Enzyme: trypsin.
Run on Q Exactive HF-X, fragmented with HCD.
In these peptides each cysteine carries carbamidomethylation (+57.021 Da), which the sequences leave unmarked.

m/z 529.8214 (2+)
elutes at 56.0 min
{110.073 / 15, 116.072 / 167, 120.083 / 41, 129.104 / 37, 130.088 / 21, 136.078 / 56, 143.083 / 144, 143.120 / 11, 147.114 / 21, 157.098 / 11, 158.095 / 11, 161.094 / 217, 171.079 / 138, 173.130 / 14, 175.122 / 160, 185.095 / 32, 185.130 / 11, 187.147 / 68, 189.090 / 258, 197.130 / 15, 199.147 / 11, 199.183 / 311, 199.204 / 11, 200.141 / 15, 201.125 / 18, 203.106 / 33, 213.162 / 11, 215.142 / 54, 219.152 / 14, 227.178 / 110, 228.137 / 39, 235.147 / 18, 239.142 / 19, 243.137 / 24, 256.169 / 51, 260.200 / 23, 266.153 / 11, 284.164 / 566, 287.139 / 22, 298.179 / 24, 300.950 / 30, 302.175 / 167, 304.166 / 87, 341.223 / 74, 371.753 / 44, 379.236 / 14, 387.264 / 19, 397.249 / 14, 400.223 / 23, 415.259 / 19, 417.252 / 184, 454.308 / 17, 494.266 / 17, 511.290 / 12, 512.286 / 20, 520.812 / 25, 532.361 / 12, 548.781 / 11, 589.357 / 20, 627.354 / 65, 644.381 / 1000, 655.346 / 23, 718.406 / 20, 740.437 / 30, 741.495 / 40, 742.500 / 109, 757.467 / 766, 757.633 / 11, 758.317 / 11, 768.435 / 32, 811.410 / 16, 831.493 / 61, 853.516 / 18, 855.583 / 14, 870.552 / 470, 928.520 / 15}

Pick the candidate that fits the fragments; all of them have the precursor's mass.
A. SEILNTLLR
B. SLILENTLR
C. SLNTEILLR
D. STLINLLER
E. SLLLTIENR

D

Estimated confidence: very high
Assigned peaks: 175.122 [y1] | 304.166 [y2] | 417.252 [y3] | 644.381 [y5] | 757.467 [y6] | 379.236 [y6 2+] | 870.552 [y7] | 189.090 [b2] | 302.175 [b3] | 415.259 [b4] | 158.095 [y1-NH3] | 287.139 [y2-NH3] | 400.223 [y3-NH3] | 627.354 [y5-NH3] | 740.437 [y6-NH3] | 171.079 [b2-H2O] | 284.164 [b3-H2O] | 397.249 [b4-H2O] | 511.290 [b5-H2O] | 161.094 [a2] | 387.264 [a4] | 520.812 [parent-H2O 2+] | 187.147 [internal TL-CO] | 197.130 [internal TL-H2O] | 199.183 [internal LI-CO] | 200.141 [internal IN-CO] | 215.142 [internal TL] | 227.178 [internal LI] | 228.137 [internal IN] | 243.137 [internal LE] | 341.223 [internal LIN] | 454.308 [internal LINL]